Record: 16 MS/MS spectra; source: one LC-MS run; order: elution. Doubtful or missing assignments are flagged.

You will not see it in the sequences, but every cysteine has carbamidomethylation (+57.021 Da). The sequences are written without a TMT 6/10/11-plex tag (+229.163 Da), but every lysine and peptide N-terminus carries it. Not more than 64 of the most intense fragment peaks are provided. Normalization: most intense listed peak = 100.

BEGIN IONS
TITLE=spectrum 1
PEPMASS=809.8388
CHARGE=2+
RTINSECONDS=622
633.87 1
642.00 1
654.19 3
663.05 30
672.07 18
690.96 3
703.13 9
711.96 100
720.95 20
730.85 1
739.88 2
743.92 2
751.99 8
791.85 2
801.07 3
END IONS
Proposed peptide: no reliable match

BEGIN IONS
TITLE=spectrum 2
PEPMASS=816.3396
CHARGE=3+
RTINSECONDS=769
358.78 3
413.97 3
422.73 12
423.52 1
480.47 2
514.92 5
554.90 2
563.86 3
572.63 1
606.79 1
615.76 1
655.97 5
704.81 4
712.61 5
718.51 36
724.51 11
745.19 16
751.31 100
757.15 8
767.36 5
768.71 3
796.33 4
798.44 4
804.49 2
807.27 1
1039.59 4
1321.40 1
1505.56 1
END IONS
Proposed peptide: QRS[Phospho]DQDS[Phospho]DS[Phospho]DQPSRK (confidence 65%) or QRSDQDS[Phospho]DS[Phospho]DQPS[Phospho]RK (confidence 30%)
From protein: RNA polymerase-associated protein CTR9 homolog (CTR9, Q6PD62) | Position in protein: 1079-1093
Peaks accounted for for the first candidate: 358.78: y4(2+), 422.73: y5(2+), 563.86: y7(2+), 704.81: y9(2+), 796.33: b4, 1039.59: b6, 1321.40: b8, 745.19: b9(2+), 514.92: y7-98(2+), 655.97: y9-98(2+), 413.97: b5-98(2+), 554.90: b7-98(2+), 1505.56: b10-98

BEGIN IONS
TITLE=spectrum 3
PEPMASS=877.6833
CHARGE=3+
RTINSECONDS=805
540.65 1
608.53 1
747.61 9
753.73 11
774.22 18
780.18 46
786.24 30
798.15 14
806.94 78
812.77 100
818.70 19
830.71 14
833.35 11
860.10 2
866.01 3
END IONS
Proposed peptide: unidentified

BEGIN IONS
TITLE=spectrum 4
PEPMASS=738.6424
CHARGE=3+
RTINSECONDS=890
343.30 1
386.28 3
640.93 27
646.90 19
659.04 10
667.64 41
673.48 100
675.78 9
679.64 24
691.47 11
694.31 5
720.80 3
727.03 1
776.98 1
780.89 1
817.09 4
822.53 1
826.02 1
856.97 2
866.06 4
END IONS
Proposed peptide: IPRS[Phospho]QGCS[Phospho]RETS[Phospho]PNR (confidence 45%) or IPRS[Phospho]QGCSRET[Phospho]S[Phospho]PNR (confidence 10%) or IPRSQGCS[Phospho]RET[Phospho]S[Phospho]PNR (confidence 10%) or IPRS[Phospho]QGCS[Phospho]RET[Phospho]SPNR (confidence 10%)
Peaks accounted for for the first candidate: 386.28: y3, 667.64: b9-98(2+), 866.06: b12-98(2+)

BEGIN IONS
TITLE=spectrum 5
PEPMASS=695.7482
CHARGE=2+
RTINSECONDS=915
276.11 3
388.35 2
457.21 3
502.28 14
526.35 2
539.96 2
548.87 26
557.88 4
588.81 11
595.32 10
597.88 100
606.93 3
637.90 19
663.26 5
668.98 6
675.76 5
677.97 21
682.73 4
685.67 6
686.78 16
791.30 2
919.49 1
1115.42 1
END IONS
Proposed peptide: SAS[Phospho]S[Phospho]S[Phospho]PETR (confidence 70%) or S[Phospho]ASS[Phospho]S[Phospho]PETR (confidence 15%)
From protein: Serine/arginine repetitive matrix protein 2 (SRRM2, Q9UQ35) | Position in protein: 1709-1717
Peaks accounted for for the first candidate: 276.11: y2, 502.28: y4, 1115.42: b7, 457.21: b3-98, 791.30: b5-98, 686.78: precursor-18(2+)

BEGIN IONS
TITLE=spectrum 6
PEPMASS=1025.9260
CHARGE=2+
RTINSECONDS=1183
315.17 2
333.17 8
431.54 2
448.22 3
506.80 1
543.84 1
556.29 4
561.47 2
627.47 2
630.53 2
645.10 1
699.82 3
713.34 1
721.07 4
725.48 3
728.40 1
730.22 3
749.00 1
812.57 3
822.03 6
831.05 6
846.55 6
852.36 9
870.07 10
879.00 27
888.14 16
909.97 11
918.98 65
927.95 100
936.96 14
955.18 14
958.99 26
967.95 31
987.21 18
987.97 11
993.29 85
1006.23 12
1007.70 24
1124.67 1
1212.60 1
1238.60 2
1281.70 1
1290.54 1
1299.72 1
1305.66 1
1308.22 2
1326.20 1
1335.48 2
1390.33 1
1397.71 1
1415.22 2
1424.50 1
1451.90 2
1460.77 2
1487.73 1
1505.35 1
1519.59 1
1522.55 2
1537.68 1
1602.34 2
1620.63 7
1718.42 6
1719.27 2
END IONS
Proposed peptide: S[Phospho]RTASGS[Phospho]SVTS[Phospho]LDGTR (confidence 10%) or S[Phospho]RTASGSS[Phospho]VTS[Phospho]LDGTR (confidence 10%) or S[Phospho]RTASGS[Phospho]SVT[Phospho]SLDGTR (confidence 10%) or S[Phospho]RTASGSS[Phospho]VT[Phospho]SLDGTR (confidence 10%)
Peaks accounted for for the first candidate: 333.17: y3, 448.22: y4, 927.95: y8, 725.48: b4, 1718.42: b13, 888.14: b14(2+), 556.29: b3-98, 852.36: b6-17, 1620.63: b13-98, 1719.27: b13 13C

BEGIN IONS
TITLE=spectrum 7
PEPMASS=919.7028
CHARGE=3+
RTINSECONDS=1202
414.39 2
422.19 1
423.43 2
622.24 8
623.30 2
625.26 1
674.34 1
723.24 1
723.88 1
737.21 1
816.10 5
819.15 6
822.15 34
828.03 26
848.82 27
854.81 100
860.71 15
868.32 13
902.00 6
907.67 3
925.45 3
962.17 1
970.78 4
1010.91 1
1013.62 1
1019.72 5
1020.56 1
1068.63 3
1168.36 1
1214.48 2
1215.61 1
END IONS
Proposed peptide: RS[Phospho]ASVDS[Phospho]RQS[Phospho]GGSYLDAECSR (confidence 30%) or RSAS[Phospho]VDS[Phospho]RQS[Phospho]GGSYLDAECSR (confidence 30%) or RS[Phospho]AS[Phospho]VDSRQS[Phospho]GGSYLDAECSR (confidence 15%) or RS[Phospho]AS[Phospho]VDS[Phospho]RQSGGSYLDAECSR (confidence 5%)
Peaks accounted for for the first candidate: 422.19: y3, 622.24: y5, 1214.48: y11, 925.45: b6, 1068.63: b16(2+), 868.32: y15-98(2+), 1019.72: b16-98(2+), 623.30: y5 13C, 1215.61: y11 13C

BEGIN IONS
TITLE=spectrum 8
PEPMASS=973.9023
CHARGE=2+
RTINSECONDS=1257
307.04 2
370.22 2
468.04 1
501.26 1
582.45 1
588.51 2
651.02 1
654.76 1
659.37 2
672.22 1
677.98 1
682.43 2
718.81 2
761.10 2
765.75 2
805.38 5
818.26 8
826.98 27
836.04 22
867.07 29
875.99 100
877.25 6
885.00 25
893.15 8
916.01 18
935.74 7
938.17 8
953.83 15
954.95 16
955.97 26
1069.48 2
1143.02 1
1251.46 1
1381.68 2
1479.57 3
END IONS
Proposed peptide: GT[Phospho]GGS[Phospho]ES[Phospho]SRASGLVGR (confidence 45%) or GT[Phospho]GGS[Phospho]ESS[Phospho]RASGLVGR (confidence 35%) or GT[Phospho]GGSES[Phospho]S[Phospho]RASGLVGR (confidence 5%)
From protein: SUN domain-containing protein 2 (SUN2, Q9UH99) | Position in protein: 106-121
Peaks accounted for for the first candidate: 501.26: y5, 659.37: y7, 1069.48: y10, 1479.57: y14, 1381.68: y14-98, 370.22: b2-98

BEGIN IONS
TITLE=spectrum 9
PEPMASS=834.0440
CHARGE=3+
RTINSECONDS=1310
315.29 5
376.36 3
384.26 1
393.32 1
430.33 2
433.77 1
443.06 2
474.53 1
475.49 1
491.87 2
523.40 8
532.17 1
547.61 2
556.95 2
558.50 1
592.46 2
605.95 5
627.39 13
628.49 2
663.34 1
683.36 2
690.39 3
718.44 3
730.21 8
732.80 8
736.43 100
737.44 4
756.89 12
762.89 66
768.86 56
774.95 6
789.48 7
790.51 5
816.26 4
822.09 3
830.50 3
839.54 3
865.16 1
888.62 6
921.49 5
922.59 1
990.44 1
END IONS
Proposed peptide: AEQS[Phospho]PVS[Phospho]SDVEVSS[Phospho]PKR (confidence 40%) or AEQS[Phospho]PVSS[Phospho]DVEVSS[Phospho]PKR (confidence 30%) or AEQS[Phospho]PVS[Phospho]SDVEVS[Phospho]SPKR (confidence 10%) or AEQS[Phospho]PVSS[Phospho]DVEVS[Phospho]SPKR (confidence 5%)
From protein: Zinc finger protein 423 (ZNF423, Q2M1K9) | Position in protein: 601-617
Peaks accounted for for the first candidate: 315.29: y3(2+), 605.95: y8(2+), 888.62: y13(2+), 921.49: b6, 839.54: y13-98(2+), 627.39: b4-98, 628.49: b4-98 13C, 922.59: b6 13C

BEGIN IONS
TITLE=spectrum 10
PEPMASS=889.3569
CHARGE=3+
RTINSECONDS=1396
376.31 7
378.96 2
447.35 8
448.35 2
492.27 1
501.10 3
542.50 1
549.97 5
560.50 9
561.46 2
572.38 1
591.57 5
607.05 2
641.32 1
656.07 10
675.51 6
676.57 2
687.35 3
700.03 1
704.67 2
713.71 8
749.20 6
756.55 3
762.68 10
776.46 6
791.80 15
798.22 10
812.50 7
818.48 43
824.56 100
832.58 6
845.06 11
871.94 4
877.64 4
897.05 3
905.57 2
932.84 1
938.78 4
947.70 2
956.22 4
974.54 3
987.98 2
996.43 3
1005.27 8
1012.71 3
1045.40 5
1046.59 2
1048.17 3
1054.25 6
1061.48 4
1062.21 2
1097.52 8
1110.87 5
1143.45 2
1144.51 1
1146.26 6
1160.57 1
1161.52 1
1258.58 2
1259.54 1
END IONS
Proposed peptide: GRES[Phospho]DEDT[Phospho]EDAS[Phospho]ETDLAK (confidence 98%)
Mods: phosphorylation on S4, phosphorylation on T8 and phosphorylation on S12 | Elemental formula: C92[13C]8H165N24[15N]2O52P3 | Share of listed intensity explained: 28% | From protein: Sin3 histone deacetylase corepressor complex component SDS3 (SUDS3, Q9H7L9) | Position in protein: 42-59
Peaks accounted for: 376.31: y1, 447.35: y2, 560.50: y3, 675.51: y4, 776.46: y5, 905.57: y6, 1258.58: y9, 572.38: b3, 762.68: b10(2+), 798.22: b11(2+), 996.43: b14(2+), 974.54: y7-98, 1160.57: y9-98, 756.55: b5-98, 656.07: b9-98(2+), 713.71: b10-98(2+), 832.58: b12-98(2+), 897.05: b13-98(2+), 1061.48: b16-98(2+), 448.35: y2 13C, 561.46: y3 13C, 676.57: y4 13C, 1259.54: y9 13C

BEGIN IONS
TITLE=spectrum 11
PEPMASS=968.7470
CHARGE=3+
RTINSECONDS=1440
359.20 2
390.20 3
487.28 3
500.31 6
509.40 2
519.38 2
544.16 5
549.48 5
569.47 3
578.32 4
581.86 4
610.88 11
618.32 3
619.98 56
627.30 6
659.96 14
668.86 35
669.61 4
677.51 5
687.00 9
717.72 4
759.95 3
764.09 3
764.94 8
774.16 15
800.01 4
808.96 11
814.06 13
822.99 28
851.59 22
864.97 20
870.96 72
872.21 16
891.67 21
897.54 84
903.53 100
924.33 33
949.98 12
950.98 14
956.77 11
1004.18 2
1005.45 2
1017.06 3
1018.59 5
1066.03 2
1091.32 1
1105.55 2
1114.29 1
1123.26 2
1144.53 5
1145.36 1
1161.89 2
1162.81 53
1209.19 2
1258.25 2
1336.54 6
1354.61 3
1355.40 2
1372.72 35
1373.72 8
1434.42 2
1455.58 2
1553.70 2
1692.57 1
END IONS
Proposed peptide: EQGTES[Phospho]RS[Phospho]ST[Phospho]PLPTISSSAENTR (confidence 40%) or EQGTES[Phospho]RSS[Phospho]T[Phospho]PLPTISSSAENTR (confidence 20%) or EQGT[Phospho]ESRS[Phospho]ST[Phospho]PLPTISSSAENTR (confidence 10%) or EQGTES[Phospho]RS[Phospho]S[Phospho]TPLPTISSSAENTR (confidence 10%)
Peaks accounted for for the first candidate: 390.20: y3, 519.38: y4, 677.51: y6, 851.59: y8, 1162.81: y11, 581.86: y11(2+), 1372.72: y13, 687.00: y13(2+), 359.20: b1, 487.28: b2, 549.48: b7(2+), 1258.25: b20(2+), 1017.06: y18-98(2+), 924.33: b6-17, 500.31: b7-98(2+), 717.72: b10-98(2+), 822.99: b12-98(2+), 1018.59: b15-18(2+), 1209.19: b20-98(2+), 774.16: y21-98(3+) or b5, 1373.72: y13 13C

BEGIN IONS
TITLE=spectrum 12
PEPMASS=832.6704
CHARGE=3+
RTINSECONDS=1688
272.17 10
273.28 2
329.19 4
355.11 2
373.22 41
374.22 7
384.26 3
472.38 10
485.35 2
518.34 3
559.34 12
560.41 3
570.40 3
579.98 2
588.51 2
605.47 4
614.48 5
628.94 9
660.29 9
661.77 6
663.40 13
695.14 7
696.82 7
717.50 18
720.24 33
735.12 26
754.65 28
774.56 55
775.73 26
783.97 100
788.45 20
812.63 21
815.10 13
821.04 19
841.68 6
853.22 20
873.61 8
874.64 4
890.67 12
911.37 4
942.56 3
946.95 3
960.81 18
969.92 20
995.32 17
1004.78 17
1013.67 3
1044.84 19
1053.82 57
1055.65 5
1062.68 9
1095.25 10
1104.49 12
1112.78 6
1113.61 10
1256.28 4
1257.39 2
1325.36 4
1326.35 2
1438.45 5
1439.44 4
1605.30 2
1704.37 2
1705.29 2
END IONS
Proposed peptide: T[Phospho]SSTCS[Phospho]NES[Phospho]LSVGGTSVTPR (confidence 20%) or TS[Phospho]STCS[Phospho]NES[Phospho]LSVGGTSVTPR (confidence 15%) or TSS[Phospho]TCS[Phospho]NES[Phospho]LSVGGTSVTPR (confidence 10%) or TSST[Phospho]CS[Phospho]NES[Phospho]LSVGGTSVTPR (confidence 10%)
Peaks accounted for for the first candidate: 272.17: y2, 373.22: y3, 472.38: y4, 559.34: y5, 660.29: y6, 717.50: y7, 774.56: y8, 873.61: y9, 628.94: b8(2+), 812.63: b11(2+), 890.67: b13(2+), 1062.68: b17(2+), 942.56: y10-18, 1055.65: y11-18, 588.51: b4-98, 995.32: b6-18, 1325.36: b9-98, 663.40: b9-98(2+), 1438.45: b10-98, 720.24: b10-98(2+), 841.68: b13-98(2+), 1053.82: b17-18(2+), 1112.78: b19-98(2+), 960.81: y10 or b15-18(2+), 374.22: y3 13C, 560.41: y5 13C, 775.73: y8 13C, 874.64: y9 13C, 1326.35: b9-98 13C, 1439.44: b10-98 13C

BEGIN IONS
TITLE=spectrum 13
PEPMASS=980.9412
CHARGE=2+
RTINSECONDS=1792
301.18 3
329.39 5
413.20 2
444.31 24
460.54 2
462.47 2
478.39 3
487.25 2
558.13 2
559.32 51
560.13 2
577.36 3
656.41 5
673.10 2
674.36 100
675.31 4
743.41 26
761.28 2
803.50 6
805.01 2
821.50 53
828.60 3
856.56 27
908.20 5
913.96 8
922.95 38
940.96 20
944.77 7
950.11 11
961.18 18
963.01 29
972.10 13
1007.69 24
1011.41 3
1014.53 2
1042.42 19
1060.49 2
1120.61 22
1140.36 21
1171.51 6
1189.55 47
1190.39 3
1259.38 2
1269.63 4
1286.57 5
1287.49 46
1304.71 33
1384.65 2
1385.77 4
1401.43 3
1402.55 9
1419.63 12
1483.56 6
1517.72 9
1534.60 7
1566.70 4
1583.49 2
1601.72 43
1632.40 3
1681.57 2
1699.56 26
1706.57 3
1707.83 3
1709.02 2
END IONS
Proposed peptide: unassigned

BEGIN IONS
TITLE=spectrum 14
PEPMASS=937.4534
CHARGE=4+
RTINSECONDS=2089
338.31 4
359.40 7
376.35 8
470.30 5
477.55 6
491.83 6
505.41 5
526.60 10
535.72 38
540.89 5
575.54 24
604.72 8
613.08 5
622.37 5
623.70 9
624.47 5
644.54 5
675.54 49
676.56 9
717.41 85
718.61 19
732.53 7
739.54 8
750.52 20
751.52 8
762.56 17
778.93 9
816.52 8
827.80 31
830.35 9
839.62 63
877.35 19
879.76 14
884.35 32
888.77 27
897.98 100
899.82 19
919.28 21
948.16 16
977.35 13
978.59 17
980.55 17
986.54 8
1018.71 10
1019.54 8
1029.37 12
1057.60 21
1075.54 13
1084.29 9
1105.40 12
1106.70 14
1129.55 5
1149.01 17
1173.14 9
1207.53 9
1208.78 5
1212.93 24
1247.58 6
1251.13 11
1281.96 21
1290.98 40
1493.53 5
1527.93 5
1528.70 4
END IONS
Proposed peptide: CQQPRT[Phospho]PS[Phospho]PLVLEGTIEQSS[Phospho]PPLSPTTK (confidence 65%) or CQQPRT[Phospho]PS[Phospho]PLVLEGTIEQS[Phospho]SPPLSPTTK (confidence 15%) or CQQPRT[Phospho]PS[Phospho]PLVLEGTIEQSSPPLS[Phospho]PTTK (confidence 10%)
From protein: Lymphocyte-specific protein 1 (LSP1, P33241) | Position in protein: 170-197
Peaks accounted for for the first candidate: 376.35: y1, 477.55: y2, 675.54: y4, 338.31: y4(2+), 762.56: y5, 535.72: y8(2+), 897.98: y14(2+), 827.80: b11(2+), 884.35: b12(2+), 977.35: b14(2+), 1084.29: b16(2+), 1149.01: b17(2+), 1212.93: b18(2+), 1493.53: b23(2+), 359.40: y1-17, 491.83: b6-98(2+), 899.82: b13-98(2+), 978.59: b15-98(2+), 1018.71: b15-18(2+), 1207.53: b19-98(2+), 1290.98: b20-98(2+), 1527.93: b24-18(2+), 676.56: y4 13C

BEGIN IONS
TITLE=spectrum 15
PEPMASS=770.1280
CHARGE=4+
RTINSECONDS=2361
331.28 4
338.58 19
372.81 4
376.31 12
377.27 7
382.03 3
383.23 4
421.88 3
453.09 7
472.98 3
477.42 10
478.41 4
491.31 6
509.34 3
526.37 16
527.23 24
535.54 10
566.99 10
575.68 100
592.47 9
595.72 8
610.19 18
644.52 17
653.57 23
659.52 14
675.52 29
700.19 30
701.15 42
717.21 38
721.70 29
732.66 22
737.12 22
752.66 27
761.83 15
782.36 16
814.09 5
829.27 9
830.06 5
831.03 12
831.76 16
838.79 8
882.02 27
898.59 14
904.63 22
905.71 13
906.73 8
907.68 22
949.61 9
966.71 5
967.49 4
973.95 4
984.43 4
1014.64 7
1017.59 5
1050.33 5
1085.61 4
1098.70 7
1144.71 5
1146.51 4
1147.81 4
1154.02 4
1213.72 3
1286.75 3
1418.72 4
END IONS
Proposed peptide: TPS[Phospho]PLVLEGT[Phospho]IEQSSPPLS[Phospho]PTTK (confidence 60%) or TPS[Phospho]PLVLEGTIEQSS[Phospho]PPLS[Phospho]PTTK (confidence 20%) or TPS[Phospho]PLVLEGTIEQS[Phospho]SPPLS[Phospho]PTTK (confidence 5%)
From protein: Lymphocyte-specific protein 1 (LSP1, P33241) | Position in protein: 175-197
Peaks accounted for for the first candidate: 376.31: y1, 477.42: y2, 675.52: y4, 338.58: y4(2+), 421.88: y5(2+), 575.68: y8(2+), 966.71: y15(2+), 331.28: b1, 904.63: b6, 1017.59: b7, 1146.51: b8, 814.09: b12(2+), 372.81: y5-98(2+), 526.37: y8-98(2+), 1144.71: y19-98(2+), 1286.75: b10-98, 829.27: b13-98(2+), 478.41: y2 13C, 905.71: b6 13C

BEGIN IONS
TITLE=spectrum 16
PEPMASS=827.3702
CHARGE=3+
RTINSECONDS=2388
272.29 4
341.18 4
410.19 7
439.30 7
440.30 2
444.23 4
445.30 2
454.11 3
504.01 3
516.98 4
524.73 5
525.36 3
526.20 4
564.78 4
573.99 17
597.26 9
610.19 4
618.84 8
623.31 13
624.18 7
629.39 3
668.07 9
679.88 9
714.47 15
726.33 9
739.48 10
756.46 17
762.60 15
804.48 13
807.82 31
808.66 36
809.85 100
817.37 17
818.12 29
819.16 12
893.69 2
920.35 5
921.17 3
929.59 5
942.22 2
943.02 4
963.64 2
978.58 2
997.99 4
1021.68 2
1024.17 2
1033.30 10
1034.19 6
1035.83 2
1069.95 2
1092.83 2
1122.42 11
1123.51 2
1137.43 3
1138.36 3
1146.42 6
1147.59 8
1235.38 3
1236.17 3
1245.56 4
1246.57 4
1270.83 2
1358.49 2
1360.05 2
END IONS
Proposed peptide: LTPS[Phospho]PDIIVLS[Phospho]DNEASS[Phospho]PR (confidence 90%)
Mods: phosphorylation on S4, phosphorylation on S11 and phosphorylation on S17 | Elemental formula: C94[13C]4H166N24[15N]O43P3 | Share of listed intensity explained: 31% | From protein: Transcriptional repressor p66-beta (GATAD2B, Q8WXI9) | Position in protein: 119-137
Peaks accounted for: 272.29: y2, 439.30: y3, 526.20: y4, 597.26: y5, 726.33: y6, 1122.42: y9, 1235.38: y10, 668.07: y11(2+), 444.23: b2, 920.35: b6, 1033.30: b7, 573.99: b8(2+), 1245.56: b9, 623.31: b9(2+), 679.88: b10(2+), 1021.68: b16(2+), 341.18: y3-98, 1137.43: y10-98, 1147.59: b9-98, 714.47: b11-98(2+), 893.69: b14-98(2+), 440.30: y3 13C, 445.30: b2 13C, 921.17: b6 13C, 1034.19: b7 13C, 1123.51: y9 13C, 1138.36: y10-98 13C

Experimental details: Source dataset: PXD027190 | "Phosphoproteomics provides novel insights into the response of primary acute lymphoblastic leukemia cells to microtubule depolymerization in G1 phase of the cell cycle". Sample species: Homo sapiens. The study asks which protein expression and phosphorylation changes follow microtubule depolymerization by vincristine in G1-phase primary acute lymphoblastic leukemia cells. Elutriated G1 cells were treated with vehicle or vincristine for 12 h, with or without palbociclib pretreatment to block death induction, in biological triplicate and measured by TMT-multiplexed phosphoproteomics and total proteomics. Conditions of this sample: strain: ALL-5 primary acute lymphoblastic leukemia cells; material: cells (G1 phase, elutriated); health: acute lymphoblastic leukemia; medium: Iscove's Modified Dulbecco's Medium with supplements; extract: phosphopeptide enriched (TiO2 and Fe-NTA). Proteins were proteolysed with trypsin. Mass spectrometer: Orbitrap Fusion Lumos. MS2 resolution: low (0.5 m/z tolerance).